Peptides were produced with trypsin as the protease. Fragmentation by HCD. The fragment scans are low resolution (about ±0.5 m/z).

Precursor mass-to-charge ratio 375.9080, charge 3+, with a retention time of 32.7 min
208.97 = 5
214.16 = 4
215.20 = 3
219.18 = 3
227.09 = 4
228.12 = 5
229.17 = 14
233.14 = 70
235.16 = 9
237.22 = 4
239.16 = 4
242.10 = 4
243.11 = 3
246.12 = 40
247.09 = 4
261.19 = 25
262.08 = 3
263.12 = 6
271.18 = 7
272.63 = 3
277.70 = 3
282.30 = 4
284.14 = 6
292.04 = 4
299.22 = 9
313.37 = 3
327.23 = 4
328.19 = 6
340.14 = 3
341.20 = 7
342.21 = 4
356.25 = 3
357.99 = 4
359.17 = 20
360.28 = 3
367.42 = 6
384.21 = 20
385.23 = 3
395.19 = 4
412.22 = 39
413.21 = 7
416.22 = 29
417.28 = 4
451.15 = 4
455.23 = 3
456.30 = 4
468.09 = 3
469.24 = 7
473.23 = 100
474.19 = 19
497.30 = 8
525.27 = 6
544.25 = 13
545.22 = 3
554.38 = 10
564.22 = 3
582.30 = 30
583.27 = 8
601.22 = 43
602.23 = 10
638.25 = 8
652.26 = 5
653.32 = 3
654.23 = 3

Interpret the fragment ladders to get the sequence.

Neutral mass 1124.702 Da (precursor m/z 375.9080, 3+).

y ladder as read from the C-terminus, with water plus a proton (19.018) as the base:
y2 246.12: +227.10 = a gap that may be A + R, or K/Q + V, or L/I + N (this step gives no order)
y3 359.17: +113.05 = L/I
y4 416.22: +57.05 = G
y5 473.23: +57.01 = G
y6 544.25: +71.02 = A
y7 601.22: +56.97 = G
From the last y ion to the whole peptide (MH+): 524.49 = an unresolved gap

b ions: N-terminus first, starting mass one proton (1.007):
b2 242.10: +241.09 = a gap that may be K/Q + L/I (this step gives no order)
b3 299.22: +57.12 = G
b4 412.22: +113.00 = L/I
b5 525.27: +113.05 = L/I
b6 582.30: +57.03 = G

That gives <241.09>GLLGAGGL<227.10>; these steps do not settle the rest. L is written for L/I.

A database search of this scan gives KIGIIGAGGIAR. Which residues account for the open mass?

Gap 241.09 -> KI (241.179)
Gap 227.10 -> AR (227.138)
Total: 1124.703 Da calculated, 1124.702 Da from the precursor.

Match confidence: 0.99
Interpreted peaks: 473.23 -> y5, 601.22 -> y7, 246.12 -> y2, 412.22 -> b4, 582.30 -> b6, 416.22 -> y4, 359.17 -> y3, 384.21 -> b9 2+ or a4, 474.19 -> y5 M+1, 544.25 -> y6, 602.23 -> y7 M+1, 299.22 -> b3, 583.27 -> b6 M+1, 271.18 -> a3, 413.21 -> b4 M+1, 525.27 -> b5, 214.16 -> a2, 242.10 -> b2, 417.28 -> y4 M+1, 360.28 -> y3 M+1, 545.22 -> y6 M+1